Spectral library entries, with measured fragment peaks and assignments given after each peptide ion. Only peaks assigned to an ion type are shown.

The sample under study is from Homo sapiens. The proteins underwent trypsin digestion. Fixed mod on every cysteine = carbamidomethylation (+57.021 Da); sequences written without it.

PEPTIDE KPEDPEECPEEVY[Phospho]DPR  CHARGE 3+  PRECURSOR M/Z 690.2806
#1 272.170 ... 31 (y2)
#2 356.151 ... 6 (y5-H2O 2+)
#3 420.666 ... 10 (y6-H2O 2+)
#4 470.224 ... 12 (b4)
#5 485.198 ... 6 (y7-H2O 2+)
#6 493.202 ... 32 (b8 2+)
#7 533.714 ... 9 (y8-H2O 2+)
#8 541.735 ... 7 (b9 2+)
#9 542.723 ... 56 (y8 2+)
#10 606.247 ... 23 (b10 2+)
#11 622.742 ... 20 (y9 2+)
#12 630.229 ... 43 (y4)
#13 670.773 ... 30 (b11 2+)
#14 684.611 ... 13 (parent-NH3 3+)
#15 696.317 ... 6 (b6)
#16 729.296 ... 35 (y5)
#17 813.274 ... 41 (int. PEEVY[Phospho]D)
#18 825.364 ... 83 (b7)
#19 840.331 ... 10 (y6-H2O)
#20 858.340 ... 53 (y6)
#21 985.397 ... 100 (b8)
#22 987.371 ... 6 (y7)
#23 1084.428 ... 12 (y8)
Confidence: 99%